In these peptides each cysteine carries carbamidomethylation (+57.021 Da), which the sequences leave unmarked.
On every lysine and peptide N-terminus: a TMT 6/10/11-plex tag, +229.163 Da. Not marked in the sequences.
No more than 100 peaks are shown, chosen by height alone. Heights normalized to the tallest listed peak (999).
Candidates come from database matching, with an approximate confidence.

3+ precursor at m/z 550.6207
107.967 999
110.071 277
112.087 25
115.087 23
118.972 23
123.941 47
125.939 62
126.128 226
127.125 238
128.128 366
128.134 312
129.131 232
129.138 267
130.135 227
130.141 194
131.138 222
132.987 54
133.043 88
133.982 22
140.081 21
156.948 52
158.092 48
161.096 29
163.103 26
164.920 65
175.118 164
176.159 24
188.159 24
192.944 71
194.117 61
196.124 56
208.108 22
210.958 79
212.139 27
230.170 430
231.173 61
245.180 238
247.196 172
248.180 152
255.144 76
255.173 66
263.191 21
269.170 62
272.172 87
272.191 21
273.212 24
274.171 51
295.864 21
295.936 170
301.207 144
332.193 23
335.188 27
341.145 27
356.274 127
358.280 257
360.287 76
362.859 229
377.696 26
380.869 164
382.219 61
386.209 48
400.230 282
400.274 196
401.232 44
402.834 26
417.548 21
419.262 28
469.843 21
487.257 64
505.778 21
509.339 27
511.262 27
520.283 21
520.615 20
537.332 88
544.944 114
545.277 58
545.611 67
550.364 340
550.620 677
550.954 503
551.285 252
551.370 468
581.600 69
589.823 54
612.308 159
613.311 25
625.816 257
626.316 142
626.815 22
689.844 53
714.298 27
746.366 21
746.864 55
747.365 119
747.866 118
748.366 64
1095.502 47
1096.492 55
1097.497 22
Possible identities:
1) AVHCGQRPDQPR	firm
PTMs: only the fixed ones | Bond coverage: 8 of 11 | Protein match: Round spermatid basic protein 1-like (Rsbn1l, D3Z0K6) | Position in protein: 570-581 | Species: Mus musculus | Measured neutral mass: 1648.840 Da
Peaks accounted for:
110.071	H immonium
112.087	R-NH3 immonium
126.128	tag reporter
127.125	tag reporter
128.128	tag reporter
128.134	tag reporter
129.131	tag reporter
129.138	tag reporter
130.135	tag reporter
130.141	tag reporter
131.138	tag reporter
133.043	C(cam) immonium
158.092	y1-NH3
175.118	y1
230.170	intact tag
231.173	intact tag M+1
255.144	y2-NH3
269.170	b3^2+
272.172	y2
273.212	a1
301.207	b1
341.145	int PDQ
377.696	b5^2+
382.219	y3-H2O
400.230	y3
400.274	b2
401.232	y3 M+1
509.339	a3
511.262	b7-NH3^2+
537.332	b3
544.944	parent-NH3^3+
545.277	parent-NH3^3+ M+1
545.611	parent-NH3^3+ M+2
550.620	parent^3+
550.954	parent^3+ M+1
551.285	parent^3+ M+2
612.308	y5
613.311	y5 M+1
625.816	b9^2+
626.316	b9^2+ M+1
626.815	b9^2+ M+2
689.844	b10^2+
1095.502	y9-H2O
1096.492	y9-NH3
1097.497	y9-NH3 M+1

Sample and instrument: Sample source (organism): Mus musculus. Sample details: material: CD4+ T cell blasts; extract: streptavidin affinity purification; mixed: p110δ-AviTag vs control pull-down, unstimulated vs TCR-stimulated. Digestion of the proteins employed trypsin. Measured on Q Exactive Plus (HCD).